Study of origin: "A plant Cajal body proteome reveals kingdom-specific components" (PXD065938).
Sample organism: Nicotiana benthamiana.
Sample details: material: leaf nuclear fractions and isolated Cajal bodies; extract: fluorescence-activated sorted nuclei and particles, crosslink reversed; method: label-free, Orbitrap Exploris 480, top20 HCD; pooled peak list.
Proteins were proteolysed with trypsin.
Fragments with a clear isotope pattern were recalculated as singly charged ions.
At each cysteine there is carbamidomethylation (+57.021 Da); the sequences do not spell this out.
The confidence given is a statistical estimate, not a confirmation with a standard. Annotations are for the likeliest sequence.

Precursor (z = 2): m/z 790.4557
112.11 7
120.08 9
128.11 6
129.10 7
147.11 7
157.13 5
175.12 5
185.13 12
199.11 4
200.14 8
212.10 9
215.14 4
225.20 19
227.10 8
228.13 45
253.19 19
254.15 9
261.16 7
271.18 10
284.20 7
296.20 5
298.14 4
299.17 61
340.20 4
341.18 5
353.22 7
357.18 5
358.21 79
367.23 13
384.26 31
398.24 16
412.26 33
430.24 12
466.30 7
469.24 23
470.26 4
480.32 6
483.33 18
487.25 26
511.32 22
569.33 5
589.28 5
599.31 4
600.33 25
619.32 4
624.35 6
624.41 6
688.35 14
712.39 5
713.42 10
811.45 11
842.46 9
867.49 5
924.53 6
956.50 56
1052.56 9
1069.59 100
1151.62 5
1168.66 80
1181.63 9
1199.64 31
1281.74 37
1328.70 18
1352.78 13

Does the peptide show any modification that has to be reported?
No.

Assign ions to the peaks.
147.11: y(1) +K
261.16: y(2) +N
358.21: y(3) +P
487.25: y(4) +E
600.33: y(5) +L
713.42: y(6) +I
842.46: y(7) +E
956.50: y(8) +N
1069.59: y(9) +I
1168.66: y(10) +V
1281.74: y(11) +L
1352.78: y(12) +A
228.13: b(3) +GGI
299.17: b(4) +A
412.26: b(5) +L
511.32: b(6) +V
624.41: b(7) +I
867.49: b(9) +NE
129.10: y(1)-H2O
340.20: y(3)-H2O
341.18: y(3)-NH3
469.24: y(4)-H2O
1052.56: y(9)-NH3
200.14: a(3)
271.18: a(4)
384.26: a(5)
483.33: a(6)
157.13: internal-IA-CO
185.13: internal-IA
199.11: internal-EP-CO
212.10: internal-PN
227.10: internal-EP
284.20: internal-ALV
357.18: internal-INE
470.26: internal-INEI

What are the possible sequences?
GGIALVINEILEPNK (confidence 99%)

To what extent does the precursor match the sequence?
The mass error is -0.8 ppm, as the calculated m/z is 790.4563.